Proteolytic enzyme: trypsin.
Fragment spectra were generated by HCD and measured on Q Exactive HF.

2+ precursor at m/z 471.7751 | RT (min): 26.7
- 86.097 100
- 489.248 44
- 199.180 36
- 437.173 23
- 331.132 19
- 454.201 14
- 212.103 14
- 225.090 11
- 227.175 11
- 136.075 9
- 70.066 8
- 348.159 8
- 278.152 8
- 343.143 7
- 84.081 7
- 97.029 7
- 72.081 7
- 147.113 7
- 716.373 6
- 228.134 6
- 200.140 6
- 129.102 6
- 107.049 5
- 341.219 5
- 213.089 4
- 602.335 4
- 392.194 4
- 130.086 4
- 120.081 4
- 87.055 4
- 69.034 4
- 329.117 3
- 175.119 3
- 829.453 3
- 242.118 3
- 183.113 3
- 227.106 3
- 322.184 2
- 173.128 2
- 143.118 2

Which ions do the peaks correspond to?
147.113 is y_1; 278.152 is y_2; 392.194 is y_3; 489.248 is y_4; 602.335 is y_5; 716.373 is y_6; 829.453 is y_7; 227.175 is b_2; 341.219 is b_3; 129.102 is y_1-H2O; 130.086 is y_1-NH3; 199.180 is a_2; 200.140 is internal LN-CO; 212.103 is internal PN; 228.134 is internal LN; 343.143 is internal PNM; 70.066 is imm P; 84.081 is imm K-NH3; 86.097 is imm L/I; 87.055 is imm N

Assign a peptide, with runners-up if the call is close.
{"LLNIPNMK": "99%"}

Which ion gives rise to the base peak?
The annotation at m/z 86.097 is imm L/I, which stands for the immonium ion of leucine or isoleucine.